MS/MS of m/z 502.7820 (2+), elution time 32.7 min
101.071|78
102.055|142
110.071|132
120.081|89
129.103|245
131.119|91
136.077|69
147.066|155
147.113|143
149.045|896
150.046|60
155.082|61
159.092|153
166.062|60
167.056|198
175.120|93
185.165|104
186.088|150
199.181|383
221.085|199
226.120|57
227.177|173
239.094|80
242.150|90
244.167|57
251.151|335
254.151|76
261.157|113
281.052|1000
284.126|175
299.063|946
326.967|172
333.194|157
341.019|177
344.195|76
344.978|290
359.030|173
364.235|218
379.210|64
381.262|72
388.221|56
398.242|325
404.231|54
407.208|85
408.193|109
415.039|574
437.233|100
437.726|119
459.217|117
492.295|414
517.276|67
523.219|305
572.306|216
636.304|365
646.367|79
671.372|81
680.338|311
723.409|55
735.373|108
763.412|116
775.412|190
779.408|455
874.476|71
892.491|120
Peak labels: [(147.113, "y(1)"), (244.167, "y(2)"), (398.242, "y(4)"), (763.412, "y(7)"), (242.150, "b(2)"), (129.103, "y(1)-H2O"), (437.233, "y(8)-H2O++"), (437.726, "y(8)-NH3++"), (101.071, "Imm-Q"), (102.055, "Imm-E"), (110.071, "Imm-H")]
Rank 1: IQEHVPGPK (0.25) / KPVDNYLR (0.10)
Precursor neutral mass: 1003.549 Da

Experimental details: The sample was taken from Saccharomyces cerevisiae. Recorded for this sample: material: mitochondria; genotype: wild type; method: Orbitrap Exploris 480, DDA positive mode. Digested with trypsin. The experiment used HCD for fragmentation.